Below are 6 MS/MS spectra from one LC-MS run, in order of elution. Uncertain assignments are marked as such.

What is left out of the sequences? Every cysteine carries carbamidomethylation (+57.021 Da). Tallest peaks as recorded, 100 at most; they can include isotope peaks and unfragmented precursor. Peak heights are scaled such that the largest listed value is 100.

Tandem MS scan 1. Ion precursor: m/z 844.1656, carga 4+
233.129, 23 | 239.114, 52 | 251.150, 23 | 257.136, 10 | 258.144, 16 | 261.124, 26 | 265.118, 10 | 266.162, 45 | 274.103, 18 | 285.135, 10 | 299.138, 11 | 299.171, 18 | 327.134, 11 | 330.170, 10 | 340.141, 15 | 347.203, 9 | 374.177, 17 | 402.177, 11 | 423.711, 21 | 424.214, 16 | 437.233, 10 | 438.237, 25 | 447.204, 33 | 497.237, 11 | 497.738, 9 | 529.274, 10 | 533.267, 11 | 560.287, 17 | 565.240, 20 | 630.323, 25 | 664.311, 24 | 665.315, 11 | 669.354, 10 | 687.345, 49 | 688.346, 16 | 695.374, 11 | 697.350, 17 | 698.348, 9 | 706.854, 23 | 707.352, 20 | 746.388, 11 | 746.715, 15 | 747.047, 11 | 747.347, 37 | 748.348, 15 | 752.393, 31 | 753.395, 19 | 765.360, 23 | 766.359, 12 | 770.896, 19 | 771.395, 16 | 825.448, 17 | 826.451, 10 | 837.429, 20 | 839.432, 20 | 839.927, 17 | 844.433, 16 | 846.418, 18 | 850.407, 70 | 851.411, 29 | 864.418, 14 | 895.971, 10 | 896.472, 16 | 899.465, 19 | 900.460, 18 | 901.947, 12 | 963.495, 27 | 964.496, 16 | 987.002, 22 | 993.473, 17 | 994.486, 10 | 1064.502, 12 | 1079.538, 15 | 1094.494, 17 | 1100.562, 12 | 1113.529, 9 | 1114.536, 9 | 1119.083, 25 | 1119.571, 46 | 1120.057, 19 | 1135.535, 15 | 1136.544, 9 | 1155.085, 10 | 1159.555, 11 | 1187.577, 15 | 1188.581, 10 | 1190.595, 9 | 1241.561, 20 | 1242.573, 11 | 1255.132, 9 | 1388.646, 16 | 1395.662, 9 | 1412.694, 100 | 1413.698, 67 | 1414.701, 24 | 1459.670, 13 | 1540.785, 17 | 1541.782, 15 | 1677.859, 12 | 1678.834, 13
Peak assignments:
ion	m/z
y3 +TAR	347.20
y5 +GE	533.27
y6 +P	630.32
y7 +G	687.35
y8 +Y	850.41
y9 +L	963.50
y10 +H	1100.56
y11 +S	1187.58
y13 +PQ	1412.69
y13++	706.85
y14 +K	1540.79
y14++	770.90
y15 +H	1677.86
y15++	839.43
y16++ +L	895.97
y19++ +PYW	1119.08
y19+++	746.39
b2 +HT	239.11
b3 +Y	402.18
b4 +Y	565.24
b5 +V	664.31
b6 +T	765.36
b7 +V	864.42
b8 +E	993.47
b8++	497.24
b9 +A	1064.50
b10 +A	1135.54
b12 +PY	1395.66
b6-H2O	747.35
b7-H2O	846.42
b7-H2O++	423.71
a3	374.18
int(PY-CO)	233.13
int(LH)	251.15
int(PY)	261.12
int(TY)	265.12
int(HK)	266.16
int(YY-CO)	299.14
int(YY)	327.13
int(WLH)	437.23
int(PYW)	447.20
int(PYWL)	560.29
int(PYWLH)	697.35
int(PYWLHK)	825.45
b7-H2O++ isotope	424.21
b8++ isotope	497.74
b5 isotope	665.32
y7 isotope	688.35
int(PYWLH) isotope	698.35
y13++ isotope	707.35
b6-H2O isotope	748.35
b6 isotope	766.36
y14++ isotope	771.40
int(PYWLHK) isotope	826.45
y15++ isotope	839.93
y8 isotope	851.41
y16++ isotope	896.47
y9 isotope	964.50
b10 isotope	1136.54
y11 isotope	1188.58
y13 isotope	1413.70
y13 2nd isotope	1414.70
y14 isotope	1541.78
Match: HTYYVTVEAAPYWLHKPQSHLYGPGETAR picked at isotope +2
Conf.: 0.99
Next best: none found
Modifications: none | Bonds covered: 22 of 28

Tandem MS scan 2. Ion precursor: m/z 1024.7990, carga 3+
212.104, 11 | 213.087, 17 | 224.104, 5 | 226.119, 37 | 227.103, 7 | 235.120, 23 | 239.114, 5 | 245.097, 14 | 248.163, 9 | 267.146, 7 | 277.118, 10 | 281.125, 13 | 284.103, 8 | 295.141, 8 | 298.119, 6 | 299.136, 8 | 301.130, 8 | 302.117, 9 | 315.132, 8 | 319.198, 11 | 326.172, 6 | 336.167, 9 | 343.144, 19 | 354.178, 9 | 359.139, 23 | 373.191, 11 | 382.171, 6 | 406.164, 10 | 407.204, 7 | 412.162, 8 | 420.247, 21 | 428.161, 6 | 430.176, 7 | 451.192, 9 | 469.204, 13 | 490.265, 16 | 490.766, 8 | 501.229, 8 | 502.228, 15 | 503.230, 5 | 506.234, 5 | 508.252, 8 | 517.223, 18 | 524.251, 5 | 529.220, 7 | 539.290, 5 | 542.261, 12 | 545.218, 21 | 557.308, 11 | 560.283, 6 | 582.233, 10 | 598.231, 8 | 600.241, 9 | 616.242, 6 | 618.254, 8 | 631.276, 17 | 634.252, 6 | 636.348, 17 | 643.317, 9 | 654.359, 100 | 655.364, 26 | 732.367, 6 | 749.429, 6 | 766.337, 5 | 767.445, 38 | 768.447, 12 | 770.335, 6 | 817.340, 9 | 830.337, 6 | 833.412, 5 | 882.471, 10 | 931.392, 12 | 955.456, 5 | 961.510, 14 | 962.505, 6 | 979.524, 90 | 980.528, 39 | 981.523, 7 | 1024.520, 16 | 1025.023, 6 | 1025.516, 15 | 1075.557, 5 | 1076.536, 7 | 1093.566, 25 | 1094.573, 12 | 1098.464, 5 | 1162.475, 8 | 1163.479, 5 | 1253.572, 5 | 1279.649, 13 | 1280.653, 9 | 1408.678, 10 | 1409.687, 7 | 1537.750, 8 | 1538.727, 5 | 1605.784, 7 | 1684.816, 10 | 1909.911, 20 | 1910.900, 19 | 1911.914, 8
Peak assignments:
ion	m/z
y2 +TK	248.16
y3 +A	319.20
y4 +T	420.25
y5 +H	557.31
y6 +P	654.36
y7 +L	767.45
y8 +D	882.47
y9 +P	979.52
y9++	490.27
y10 +N	1093.57
y11 +W	1279.65
y12 +E	1408.68
y14 +FE	1684.82
y16 +PQ	1909.91
y16++	955.46
b7	634.25
b11	1162.48
y5-H2O	539.29
y6-H2O	636.35
y7-H2O	749.43
y9-H2O	961.51
y10-H2O	1075.56
y10-NH3	1076.54
b4-H2O	315.13
b6-H2O	469.20
b7-H2O	616.24
b11-CH4SO	1098.46
int(NP)	212.10
int(PD)	213.09
int(PQ)	226.12
int(PH)	235.12
int(HT)	239.11
int(M(ox)P)	245.10
int(FE)	277.12
int(SGPG)	299.14
int(NW)	301.13
int(PGM(ox))	302.12
int(PDL)	326.17
int(PHT)	336.17
int(PMN)	343.14
int(GPGM(ox))	359.14
int(PQF)	373.19
int(FEE)	406.16
int(PHTA)	407.20
int(EWN-H2O)	412.16
int(EWN)	430.18
int(PQFE)	502.23
int(PHTAT)	508.25
int(PDLPH)	560.28
int(PQFEE)	631.28
y9++ isotope	490.77
int(PQFE) isotope	503.23
y6 isotope	655.36
y7 isotope	768.45
y9-H2O isotope	962.51
y9 isotope	980.53
y9 2nd isotope	981.52
y10 isotope	1094.57
b11 isotope	1163.48
y11 isotope	1280.65
y12 isotope	1409.69
y16 isotope	1910.90
y16 2nd isotope	1911.91
Match: STSGPGM(ox)PMNWPQFEEWNPDLPHTATK picked at isotope +1
Conf.: 0.65
Next best: STSGPGMPM(ox)NWPQFEEWNPDLPHTATK picked at isotope +1, probability 0.25; STSGP(ox)GMPMNWPQFEEWNPDLPHTATK picked at isotope +1, probability 0.05
These differ only in where the modification sits.

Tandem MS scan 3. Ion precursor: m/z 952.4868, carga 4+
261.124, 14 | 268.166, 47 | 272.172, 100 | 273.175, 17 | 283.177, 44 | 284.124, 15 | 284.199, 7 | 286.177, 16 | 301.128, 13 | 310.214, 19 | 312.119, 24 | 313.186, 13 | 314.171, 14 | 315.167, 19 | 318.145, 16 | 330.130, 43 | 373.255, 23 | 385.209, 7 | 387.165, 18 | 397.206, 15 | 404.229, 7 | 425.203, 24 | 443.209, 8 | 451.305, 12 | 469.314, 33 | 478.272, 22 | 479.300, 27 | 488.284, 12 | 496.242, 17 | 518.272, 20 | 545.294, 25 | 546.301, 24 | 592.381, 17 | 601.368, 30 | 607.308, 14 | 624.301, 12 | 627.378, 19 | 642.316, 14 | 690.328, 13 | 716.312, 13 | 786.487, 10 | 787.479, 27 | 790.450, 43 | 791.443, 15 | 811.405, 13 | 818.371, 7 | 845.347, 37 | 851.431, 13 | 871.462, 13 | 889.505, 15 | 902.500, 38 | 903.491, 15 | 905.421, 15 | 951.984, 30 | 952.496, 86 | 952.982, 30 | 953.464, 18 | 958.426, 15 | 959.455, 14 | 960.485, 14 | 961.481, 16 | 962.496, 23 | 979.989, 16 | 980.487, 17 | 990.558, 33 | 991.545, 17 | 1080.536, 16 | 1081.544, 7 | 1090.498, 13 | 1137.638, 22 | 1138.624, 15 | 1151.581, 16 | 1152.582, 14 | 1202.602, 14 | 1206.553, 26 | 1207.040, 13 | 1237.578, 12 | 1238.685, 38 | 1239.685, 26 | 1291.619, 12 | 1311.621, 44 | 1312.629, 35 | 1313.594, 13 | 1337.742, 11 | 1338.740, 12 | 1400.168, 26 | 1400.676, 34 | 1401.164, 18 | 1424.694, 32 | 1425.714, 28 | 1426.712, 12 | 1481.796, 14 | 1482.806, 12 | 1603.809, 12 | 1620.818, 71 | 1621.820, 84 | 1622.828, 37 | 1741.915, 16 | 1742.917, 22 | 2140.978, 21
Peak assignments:
ion	m/z
y4	469.31
y6 +GT	627.38
y7 +Y	790.45
y8 +V	889.51
y9 +T	990.56
y10 +F	1137.64
y11 +T	1238.69
y12 +V	1337.74
y14 +GS	1481.80
y16 +PY	1741.92
y16++	871.46
b3 +EAE	330.13
b4 +L	443.21
b7 +AAG	642.32
y4-H2O	451.31
b3-H2O	312.12
b4-H2O	425.20
b5-H2O	496.24
b7-H2O	624.30
parent++++	951.98
int(GIL)	284.20
int(LAAG)	313.19
int(AEL)	314.17
int(PYG)	318.15
int(AELA)	385.21
y11 isotope	1239.69
y12 isotope	1338.74
y14 isotope	1482.81
y16 isotope	1742.92
Match: EAELAAGILLDQGQTHSVETPYGSVTFTVYGTPKPK picked at isotope +2
Conf.: 0.60
Next best: EAELAAGILLDQ(deam)GQTHSVETPYGSVTFTVYGTPKPK picked at isotope +1, probability 0.15; EAELAAGILLDQGQ(deam)THSVETPYGSVTFTVYGTPKPK picked at isotope +1, probability 0.15
The 1 Da shift has two readings: isotope or deamidation.

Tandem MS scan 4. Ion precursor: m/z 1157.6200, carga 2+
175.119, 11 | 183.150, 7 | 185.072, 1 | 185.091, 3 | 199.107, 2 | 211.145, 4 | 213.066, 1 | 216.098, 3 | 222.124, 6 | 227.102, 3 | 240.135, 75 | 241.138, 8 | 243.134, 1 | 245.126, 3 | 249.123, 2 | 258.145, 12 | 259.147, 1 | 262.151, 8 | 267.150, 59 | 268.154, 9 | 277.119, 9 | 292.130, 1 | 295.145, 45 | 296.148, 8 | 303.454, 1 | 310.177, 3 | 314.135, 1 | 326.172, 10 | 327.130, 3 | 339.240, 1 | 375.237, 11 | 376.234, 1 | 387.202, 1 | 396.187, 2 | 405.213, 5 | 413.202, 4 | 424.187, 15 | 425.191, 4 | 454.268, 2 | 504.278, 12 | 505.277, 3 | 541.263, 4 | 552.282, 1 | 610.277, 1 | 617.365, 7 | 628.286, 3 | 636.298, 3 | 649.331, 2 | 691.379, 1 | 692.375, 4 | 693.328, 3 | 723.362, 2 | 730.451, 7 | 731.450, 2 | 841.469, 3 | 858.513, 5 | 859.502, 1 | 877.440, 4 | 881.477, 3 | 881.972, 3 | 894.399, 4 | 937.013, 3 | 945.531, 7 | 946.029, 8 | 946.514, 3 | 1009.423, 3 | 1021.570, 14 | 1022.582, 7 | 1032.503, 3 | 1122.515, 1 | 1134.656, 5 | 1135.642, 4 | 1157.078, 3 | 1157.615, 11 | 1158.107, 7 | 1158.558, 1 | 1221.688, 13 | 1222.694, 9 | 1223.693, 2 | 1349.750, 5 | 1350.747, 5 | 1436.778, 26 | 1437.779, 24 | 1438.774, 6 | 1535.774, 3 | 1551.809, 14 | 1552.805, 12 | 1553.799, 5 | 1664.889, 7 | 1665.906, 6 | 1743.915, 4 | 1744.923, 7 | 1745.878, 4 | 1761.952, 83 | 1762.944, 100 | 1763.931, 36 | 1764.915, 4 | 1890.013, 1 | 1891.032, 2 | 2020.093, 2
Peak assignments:
ion	m/z
y1 +R	175.12
y2 +S	262.15
y3 +I	375.24
y4 +E	504.28
y5 +I	617.37
y6 +L	730.45
y7 +Q	858.51
y8 +Y	1021.57
y9 +I	1134.66
y10 +S	1221.69
y11 +Q	1349.75
y12 +S	1436.78
y13 +D	1551.81
y14 +L	1664.89
y15 +P	1761.95
y15++	881.48
y16 +K	1890.01
y16++	945.53
b2 +FF	295.15
b3 +E	424.19
b4 +K	552.28
b5 +P	649.33
b7 +LD	877.44
y2-NH3	245.13
y7-NH3	841.47
y15-H2O	1743.92
y15-NH3	1744.92
y16-NH3++	937.01
a2	267.15
a3	396.19
int(PL-CO)	183.15
int(PL)	211.15
int(SQ)	216.10
int(EK-H2O)	240.14
int(IE)	243.13
int(FE-CO)	249.12
int(EK)	258.15
int(FE)	277.12
int(YQ)	292.13
int(PLD)	326.17
int(KPL)	339.24
int(FEK-H2O)	387.20
int(FEK)	405.21
int(PLDS)	413.20
int(KPLD)	454.27
int(PLDSQ)	541.26
int(EK-H2O) isotope	241.14
int(EK) isotope	259.15
a2 isotope	268.15
b2 isotope	296.15
b3 isotope	425.19
y4 isotope	505.28
y6 isotope	731.45
y15++ isotope	881.97
y16++ isotope	946.03
y8 isotope	1022.58
y10 isotope	1222.69
y10 2nd isotope	1223.69
y11 isotope	1350.75
y12 isotope	1437.78
y12 2nd isotope	1438.77
y13 isotope	1552.81
y13 2nd isotope	1553.80
y14 isotope	1665.91
y15 isotope	1762.94
y16 isotope	1891.03
Match: FFEKPLDSQSIYQLIEISR picked at isotope +1
Conf.: 0.99
Next best: none found
Modifications: none | Bonds covered: 17 of 18

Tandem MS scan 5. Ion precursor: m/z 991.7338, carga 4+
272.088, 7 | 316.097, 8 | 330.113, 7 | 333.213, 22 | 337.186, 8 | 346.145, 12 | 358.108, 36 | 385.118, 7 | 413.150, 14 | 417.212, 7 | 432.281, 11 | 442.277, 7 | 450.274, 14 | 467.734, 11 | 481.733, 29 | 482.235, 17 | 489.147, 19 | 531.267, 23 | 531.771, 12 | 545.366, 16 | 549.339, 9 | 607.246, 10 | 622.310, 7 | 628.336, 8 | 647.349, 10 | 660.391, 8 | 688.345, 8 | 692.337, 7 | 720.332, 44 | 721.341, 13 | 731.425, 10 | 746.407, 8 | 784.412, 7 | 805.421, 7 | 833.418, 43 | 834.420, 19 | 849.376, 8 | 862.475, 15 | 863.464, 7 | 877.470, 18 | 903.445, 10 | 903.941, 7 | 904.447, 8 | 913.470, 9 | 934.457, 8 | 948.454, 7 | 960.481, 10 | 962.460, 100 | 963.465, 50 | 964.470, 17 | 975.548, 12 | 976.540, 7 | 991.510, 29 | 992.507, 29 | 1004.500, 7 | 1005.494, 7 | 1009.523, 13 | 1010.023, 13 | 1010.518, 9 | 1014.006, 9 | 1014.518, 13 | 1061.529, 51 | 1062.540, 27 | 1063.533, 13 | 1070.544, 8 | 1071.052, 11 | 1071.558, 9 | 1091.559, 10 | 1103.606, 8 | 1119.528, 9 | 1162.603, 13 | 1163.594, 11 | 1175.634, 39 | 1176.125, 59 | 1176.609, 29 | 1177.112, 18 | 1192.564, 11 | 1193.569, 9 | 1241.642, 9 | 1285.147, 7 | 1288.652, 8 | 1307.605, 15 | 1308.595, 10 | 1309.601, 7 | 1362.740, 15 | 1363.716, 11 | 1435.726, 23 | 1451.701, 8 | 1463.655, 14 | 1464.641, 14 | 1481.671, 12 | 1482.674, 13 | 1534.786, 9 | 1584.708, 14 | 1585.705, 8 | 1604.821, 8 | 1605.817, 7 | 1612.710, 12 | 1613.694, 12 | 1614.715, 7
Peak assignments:
ion	m/z
y3 +VSK	333.21
y4 +V	432.28
y5 +L	545.37
y6 +D	660.39
y7 +A	731.43
y8 +M	862.48
y9 +L	975.55
y10 +Q	1103.61
y14	1604.82
y18++	1014.01
y19++ +I	1070.54
y21++ +PL	1175.63
b5	607.25
b6 +I	720.33
b7 +I	833.42
b7++	417.21
b8 +E	962.46
b8++	481.73
b9 +V	1061.53
b9++	531.27
b10 +M	1192.56
b11 +D	1307.61
b13 +SS	1481.67
b14 +M	1612.71
b13-H2O	1463.66
a6	692.34
a7	805.42
a14	1584.71
int(VMD)	346.15
int(PLIGEH)	647.35
b8++ isotope	482.24
b9++ isotope	531.77
b6 isotope	721.34
b7 isotope	834.42
b8 isotope	963.47
b8 2nd isotope	964.47
b9 isotope	1062.54
y19++ isotope	1071.05
y19++ 2nd isotope	1071.56
y21++ isotope	1176.13
b10 isotope	1193.57
b13 isotope	1482.67
a14 isotope	1585.71
y14 isotope	1605.82
Match: DGRDYIIEVMDSSMPLIGEHVEEDKQLMADLVVSK picked at isotope +2
Conf.: 0.99
Next best: none found
Modifications: none | Bonds covered: 20 of 34

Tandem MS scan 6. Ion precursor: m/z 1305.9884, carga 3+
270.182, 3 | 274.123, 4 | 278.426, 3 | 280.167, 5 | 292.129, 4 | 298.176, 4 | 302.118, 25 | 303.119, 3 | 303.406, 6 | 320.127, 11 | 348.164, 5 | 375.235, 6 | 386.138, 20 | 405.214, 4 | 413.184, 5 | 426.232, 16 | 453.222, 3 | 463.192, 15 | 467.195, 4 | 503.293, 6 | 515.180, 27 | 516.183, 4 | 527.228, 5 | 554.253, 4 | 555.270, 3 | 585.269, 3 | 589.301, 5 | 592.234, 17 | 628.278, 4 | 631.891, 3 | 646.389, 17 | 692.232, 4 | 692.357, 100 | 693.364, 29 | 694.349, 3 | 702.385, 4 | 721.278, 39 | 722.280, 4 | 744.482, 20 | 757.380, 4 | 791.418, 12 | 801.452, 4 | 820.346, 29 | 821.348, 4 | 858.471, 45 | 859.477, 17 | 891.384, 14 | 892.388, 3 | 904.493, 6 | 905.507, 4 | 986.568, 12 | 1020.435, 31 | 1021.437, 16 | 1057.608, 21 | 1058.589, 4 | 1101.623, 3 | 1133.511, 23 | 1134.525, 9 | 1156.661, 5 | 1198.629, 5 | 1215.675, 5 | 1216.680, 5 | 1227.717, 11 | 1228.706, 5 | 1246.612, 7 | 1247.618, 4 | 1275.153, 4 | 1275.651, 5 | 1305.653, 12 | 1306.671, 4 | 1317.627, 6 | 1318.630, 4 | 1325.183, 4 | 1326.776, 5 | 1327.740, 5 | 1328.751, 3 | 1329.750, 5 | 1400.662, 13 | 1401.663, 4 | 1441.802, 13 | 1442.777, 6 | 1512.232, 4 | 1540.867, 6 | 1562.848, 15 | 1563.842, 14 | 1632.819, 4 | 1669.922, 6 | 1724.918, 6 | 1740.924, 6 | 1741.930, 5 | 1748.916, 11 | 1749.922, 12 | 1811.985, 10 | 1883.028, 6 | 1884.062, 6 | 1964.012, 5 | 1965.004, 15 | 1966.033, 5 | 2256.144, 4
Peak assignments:
ion	m/z
y3 +SLR	375.24
y4 +Q	503.29
y6 +KL	744.48
y9 +ELD	1101.62
y10 +N	1215.68
y13 +SFI	1562.85
y14 +W	1748.92
y16 +SQ	1964.01
y21++	1275.15
y27++	1632.82
y29++ +PS	1724.92
b3 +TSM	320.13
b4 +F	467.20
y10-NH3	1198.63
b3-H2O	302.12
a3	292.13
parent+++	1305.65
b3-H2O isotope	303.12
y10 isotope	1216.68
y21++ isotope	1275.65
y13 isotope	1563.84
y14 isotope	1749.92
y16 isotope	1965.00
Match: TSMFPSLQYLVVNDN(deam)QISQWSFINELDKLQSLR picked at isotope +1
Conf.: 0.30
Next best: TSMFPSLQYLVVN(deam)DNQISQWSFINELDKLQSLR picked at isotope +1, probability 0.25; TSMFPSLQYLVVNDNQISQ(deam)WSFINELDKLQSLR picked at isotope +1, probability 0.15; TSMFPSLQYLVVNDNQISQWSFINELDKLQSLR picked at isotope +2, probability 0.10
The 1 Da shift has two readings: isotope or deamidation.

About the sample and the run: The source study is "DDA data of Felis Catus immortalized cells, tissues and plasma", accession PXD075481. The sample was prepared from Felis catus. Tissue homogenized in 8 M urea, reduced (TCEP), alkylated (iodoacetamide), trypsin digested, C18 cleaned; nanoLC DDA on Q Exactive HF, mostly 4 h gradients, three replicate runs per tissue. Recorded for this sample: material: brain tissue; health: healthy. The digestion used trypsin. Spectra from Q Exactive HF, fragmentation method HCD.